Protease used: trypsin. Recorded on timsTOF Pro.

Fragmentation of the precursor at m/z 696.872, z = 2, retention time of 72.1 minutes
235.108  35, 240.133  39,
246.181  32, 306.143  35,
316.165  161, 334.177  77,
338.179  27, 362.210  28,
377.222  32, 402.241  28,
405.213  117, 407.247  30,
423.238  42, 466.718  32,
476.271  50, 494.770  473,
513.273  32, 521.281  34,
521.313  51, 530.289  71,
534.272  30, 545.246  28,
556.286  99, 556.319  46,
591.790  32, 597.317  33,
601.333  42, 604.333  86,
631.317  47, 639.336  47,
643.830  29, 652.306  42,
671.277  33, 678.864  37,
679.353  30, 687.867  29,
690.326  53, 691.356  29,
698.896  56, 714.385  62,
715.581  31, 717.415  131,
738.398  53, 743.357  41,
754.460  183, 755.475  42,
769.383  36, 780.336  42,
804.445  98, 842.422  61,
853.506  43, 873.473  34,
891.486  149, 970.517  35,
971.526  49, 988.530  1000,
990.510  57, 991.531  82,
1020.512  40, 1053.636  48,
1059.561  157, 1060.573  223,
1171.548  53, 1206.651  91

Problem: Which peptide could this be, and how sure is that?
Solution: VSFAPSSLQTEVK (prob. 99%)

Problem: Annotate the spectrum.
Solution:
988.530 → y9
494.770 → y9²⁺
316.165 → b3-H2O
1059.561 → y10
891.486 → y8
717.415 → y6
405.213 → b4
804.445 → y7
1206.651 → y11
604.333 → y5
334.177 → b3
530.289 → y10²⁺
476.271 → y4
235.108 → internal-SF
306.143 → internal-SFA
970.517 → y9-H2O
521.281 → y10-H2O²⁺
873.473 → y8-H2O
246.181 → y2
687.867 → precursor-H2O²⁺

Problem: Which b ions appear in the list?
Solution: b3 and b4.

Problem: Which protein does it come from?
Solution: Elongation factor 1-alpha (XAT740_LOCUS48104, A0A816B8C7, Adineta ricciae), residues 74 to 86.

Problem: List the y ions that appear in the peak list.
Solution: y2, y4, y5, y6, y7, y8, y9, y10 and y11.